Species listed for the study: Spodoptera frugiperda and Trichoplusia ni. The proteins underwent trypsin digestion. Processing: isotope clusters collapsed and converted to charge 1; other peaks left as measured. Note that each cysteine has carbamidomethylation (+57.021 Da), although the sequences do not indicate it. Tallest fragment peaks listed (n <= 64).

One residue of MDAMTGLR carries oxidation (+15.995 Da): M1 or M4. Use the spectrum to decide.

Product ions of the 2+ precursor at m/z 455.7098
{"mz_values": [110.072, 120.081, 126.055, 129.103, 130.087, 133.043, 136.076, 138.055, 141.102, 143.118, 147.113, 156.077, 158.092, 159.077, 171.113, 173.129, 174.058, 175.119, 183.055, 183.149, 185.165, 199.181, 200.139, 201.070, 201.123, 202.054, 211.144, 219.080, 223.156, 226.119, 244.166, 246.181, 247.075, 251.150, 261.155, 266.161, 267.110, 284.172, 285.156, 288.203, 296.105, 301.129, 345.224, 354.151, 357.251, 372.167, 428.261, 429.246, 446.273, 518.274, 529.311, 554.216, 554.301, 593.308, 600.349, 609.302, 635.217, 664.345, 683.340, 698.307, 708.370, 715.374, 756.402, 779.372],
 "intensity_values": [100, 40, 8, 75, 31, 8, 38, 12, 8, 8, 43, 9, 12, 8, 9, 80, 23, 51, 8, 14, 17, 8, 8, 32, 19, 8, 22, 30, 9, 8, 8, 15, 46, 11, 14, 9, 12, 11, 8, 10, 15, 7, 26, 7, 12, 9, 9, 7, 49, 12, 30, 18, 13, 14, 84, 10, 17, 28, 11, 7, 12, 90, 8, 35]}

The modification must be on M4, not on M1, to fit b2 at 247.075, y6 at 664.345 and y7 at 779.372. MDAM(+15.99)TGLR, with M4 as the site.

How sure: 0.99
What each peak is:
158.092  y1-NH3
175.119  y1
219.080  a2
247.075  b2
288.203  y2
345.224  y3
428.261  y4-H2O
429.246  y4-NH3
446.273  y4
529.311  y5-CH4SO
593.308  y5
600.349  y6-CH4SO
664.345  y6
715.374  y7-CH4SO
779.372  y7